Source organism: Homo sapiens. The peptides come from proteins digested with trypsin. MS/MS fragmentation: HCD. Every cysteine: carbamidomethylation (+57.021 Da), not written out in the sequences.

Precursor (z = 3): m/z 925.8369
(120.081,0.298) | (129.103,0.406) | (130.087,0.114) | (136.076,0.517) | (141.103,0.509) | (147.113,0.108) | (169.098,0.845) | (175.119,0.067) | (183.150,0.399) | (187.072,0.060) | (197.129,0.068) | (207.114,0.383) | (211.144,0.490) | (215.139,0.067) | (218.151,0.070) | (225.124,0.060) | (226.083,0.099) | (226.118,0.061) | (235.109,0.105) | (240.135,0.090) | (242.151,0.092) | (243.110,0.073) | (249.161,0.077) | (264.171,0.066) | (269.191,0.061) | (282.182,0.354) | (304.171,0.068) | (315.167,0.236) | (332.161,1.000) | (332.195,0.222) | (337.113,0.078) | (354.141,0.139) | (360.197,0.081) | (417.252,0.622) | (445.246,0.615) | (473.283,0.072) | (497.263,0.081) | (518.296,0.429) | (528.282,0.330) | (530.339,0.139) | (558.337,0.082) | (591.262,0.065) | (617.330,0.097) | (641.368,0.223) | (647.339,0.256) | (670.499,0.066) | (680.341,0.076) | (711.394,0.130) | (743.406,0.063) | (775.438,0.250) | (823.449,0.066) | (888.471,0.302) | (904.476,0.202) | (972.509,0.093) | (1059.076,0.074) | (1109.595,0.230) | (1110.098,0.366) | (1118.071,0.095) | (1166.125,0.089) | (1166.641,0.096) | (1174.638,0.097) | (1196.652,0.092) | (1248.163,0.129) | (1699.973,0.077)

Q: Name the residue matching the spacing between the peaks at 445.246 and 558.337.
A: A difference of 113.091 is observed; it matches leucine or isoleucine (L/I), residue mass 113.084.

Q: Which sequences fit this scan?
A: LPAYLTIQMVRFFYKEKESVNAK
Confidence: 99%

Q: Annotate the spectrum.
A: [(120.081, "immonium F"), (129.103, "y1-H2O"), (130.087, "y1-NH3"), (136.076, "immonium Y"), (141.103, "internal PA-CO"), (147.113, "y1"), (169.098, "internal PA"), (183.150, "a2"), (197.129, "internal LT-H2O"), (207.114, "internal AY-CO"), (211.144, "b2"), (215.139, "internal LT"), (218.151, "y2"), (235.109, "internal AY"), (242.151, "internal IQ"), (264.171, "b3-H2O"), (282.182, "b3"), (315.167, "y3-NH3"), (332.161, "internal PAY"), (332.195, "y3"), (417.252, "a4"), (445.246, "b4"), (518.296, "y5"), (530.339, "a5"), (558.337, "b5"), (641.368, "b6-H2O"), (647.339, "y6"), (775.438, "y7"), (823.449, "y13(2+)"), (904.476, "y8"), (1059.076, "y17(2+)"), (1109.595, "y18(2+)"), (1110.098, "y18(2+) M+1"), (1166.125, "y19(2+)")]